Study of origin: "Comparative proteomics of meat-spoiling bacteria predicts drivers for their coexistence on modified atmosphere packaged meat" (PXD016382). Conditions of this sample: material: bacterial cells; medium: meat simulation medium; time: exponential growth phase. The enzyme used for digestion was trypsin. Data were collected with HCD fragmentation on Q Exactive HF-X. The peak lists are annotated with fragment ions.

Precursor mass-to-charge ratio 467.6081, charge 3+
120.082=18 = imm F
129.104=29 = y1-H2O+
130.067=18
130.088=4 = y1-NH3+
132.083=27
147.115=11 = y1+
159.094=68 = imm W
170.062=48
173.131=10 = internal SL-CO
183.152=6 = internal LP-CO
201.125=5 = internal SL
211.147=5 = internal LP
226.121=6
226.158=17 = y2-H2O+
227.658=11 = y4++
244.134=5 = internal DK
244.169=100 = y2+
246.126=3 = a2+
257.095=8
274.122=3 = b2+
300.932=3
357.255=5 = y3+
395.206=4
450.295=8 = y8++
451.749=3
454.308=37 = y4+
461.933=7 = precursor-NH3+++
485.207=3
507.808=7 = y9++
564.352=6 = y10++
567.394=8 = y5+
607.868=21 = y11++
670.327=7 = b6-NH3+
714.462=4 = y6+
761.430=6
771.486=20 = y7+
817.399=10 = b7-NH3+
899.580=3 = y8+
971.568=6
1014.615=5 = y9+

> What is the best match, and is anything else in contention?
1. WSLDKGFLPLPK 0.99

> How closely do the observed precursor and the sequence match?
Expected m/z 467.6027; deviation +11.5 ppm.

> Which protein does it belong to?
Aldo/keto reductase (KII88_05020, A0AB35FZR9, Leuconostoc gelidum), residues 231 to 242; it is shared, with other genes numbering 1.

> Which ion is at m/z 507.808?
The peak at m/z 507.808 is y9++: the last 9 residues (DKGFLPLPK), charge 2+.

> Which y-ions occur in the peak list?
y1, y2, y3, y4, y5, y6, y7, y8, y9, y10 and y11.